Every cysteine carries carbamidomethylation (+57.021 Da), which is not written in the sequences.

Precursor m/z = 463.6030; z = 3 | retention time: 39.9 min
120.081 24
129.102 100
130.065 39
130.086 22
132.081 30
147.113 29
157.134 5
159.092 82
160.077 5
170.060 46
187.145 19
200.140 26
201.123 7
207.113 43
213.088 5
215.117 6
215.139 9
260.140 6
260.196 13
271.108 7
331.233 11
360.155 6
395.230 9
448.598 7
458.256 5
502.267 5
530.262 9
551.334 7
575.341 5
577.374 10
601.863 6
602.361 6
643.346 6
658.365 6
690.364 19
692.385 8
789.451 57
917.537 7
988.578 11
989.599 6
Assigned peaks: immonium F (120.081); y1-H2O (129.102); y1-NH3 (130.086); y1 (147.113); immonium W (159.092); int TL-CO (187.145); int AK (200.140); int PD (213.088); int TL (215.139); a2 (260.140); y2 (260.196); y3 (331.233); int PDF (360.155); y7²⁺ (395.230); int PDFVA (530.262); y10²⁺ (551.334); y5 (577.374); y11²⁺ (601.863); y11²⁺ 13C (602.361); int PDFVAL (643.346); y6 (692.385); y7 (789.451); y8 (917.537); y9 (988.578)
Match: WTLAKPDFVALK - firm
Theoretical neutral mass: 1387.7864 Da
Precursor mass error: +0.6 ppm
Cleavages seen: 10 of 11
Species: Escherichia coli
Neutral mass: 1387.787 Da
Stretches of unproven order: F8-V9

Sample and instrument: Species listed for the study: Escherichia coli and Saccharomyces cerevisiae. Sample conditions: material: recombinant Trx-Pol32 RBM (aa 248-264) fusion protein expressed in E. coli; treatment: in vitro kinase reaction with TAP-tagged Cka2. Proteins were digested with trypsin. Instrument: Orbitrap Exploris 480 (fragmentation by HCD).